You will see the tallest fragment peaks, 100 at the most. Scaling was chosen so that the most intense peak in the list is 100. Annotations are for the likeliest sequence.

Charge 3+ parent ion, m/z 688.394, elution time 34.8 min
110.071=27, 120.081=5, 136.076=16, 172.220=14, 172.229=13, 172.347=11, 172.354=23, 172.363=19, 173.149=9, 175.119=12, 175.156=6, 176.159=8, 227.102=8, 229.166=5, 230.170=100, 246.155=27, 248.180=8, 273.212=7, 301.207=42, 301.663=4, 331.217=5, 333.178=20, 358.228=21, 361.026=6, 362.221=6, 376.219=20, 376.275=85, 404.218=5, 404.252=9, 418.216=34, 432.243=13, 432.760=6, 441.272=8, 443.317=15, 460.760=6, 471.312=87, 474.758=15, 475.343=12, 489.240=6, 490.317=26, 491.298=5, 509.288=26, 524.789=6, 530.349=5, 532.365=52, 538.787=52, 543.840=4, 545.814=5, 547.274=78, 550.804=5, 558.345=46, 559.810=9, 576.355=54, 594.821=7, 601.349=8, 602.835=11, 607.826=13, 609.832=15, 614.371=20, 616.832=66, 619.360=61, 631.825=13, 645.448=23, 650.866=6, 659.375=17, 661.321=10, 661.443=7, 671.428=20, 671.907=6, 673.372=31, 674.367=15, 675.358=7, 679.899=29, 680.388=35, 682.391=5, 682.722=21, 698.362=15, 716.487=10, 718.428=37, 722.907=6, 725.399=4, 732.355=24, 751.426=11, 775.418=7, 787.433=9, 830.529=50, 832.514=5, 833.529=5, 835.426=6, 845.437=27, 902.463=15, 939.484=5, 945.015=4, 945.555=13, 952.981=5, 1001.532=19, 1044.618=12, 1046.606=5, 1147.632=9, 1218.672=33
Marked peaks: {"376.275": "y1+", "490.317": "y2+", "619.360": "y3+", "718.428": "y4+", "945.555": "y6+", "1046.606": "y7+", "725.399": "y10++", "614.371": "b4+", "751.426": "b5+", "376.219": "b5++", "432.760": "b6++", "509.288": "b7++", "559.810": "b8++", "616.832": "b9++", "673.372": "b10++", "722.907": "b11++", "787.433": "b12++", "601.349": "y3-H2O+", "550.804": "b8-H2O++", "607.826": "b9-H2O++", "682.391": "p-H2O+++", "682.722": "p-NH3+++", "110.071": "immonium H", "230.170": "intact tag"}
Proposed sequence: [+229.1629]-VLGDHLH[+15.9949]TNLVENK[+229.1629] 0.90
PTMs: a TMT 6/10/11-plex tag on the N-terminus, oxidation on H7 and a TMT 6/10/11-plex tag on K14; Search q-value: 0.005; Protein: Glutamine synthetase (DQK91_03950, A0A6P1ZJN8); Position in protein: 412-425; Order taken from the database: V1-D4

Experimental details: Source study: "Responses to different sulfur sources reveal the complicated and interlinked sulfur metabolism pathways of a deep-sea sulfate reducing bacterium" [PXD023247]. Organism of origin: Oceanidesulfovibrio marinus. Recorded for this sample: run type: fraction series; strain: CS1; material: cells. The digest was prepared with trypsin. Instrument: Q Exactive Plus (fragmentation by HCD).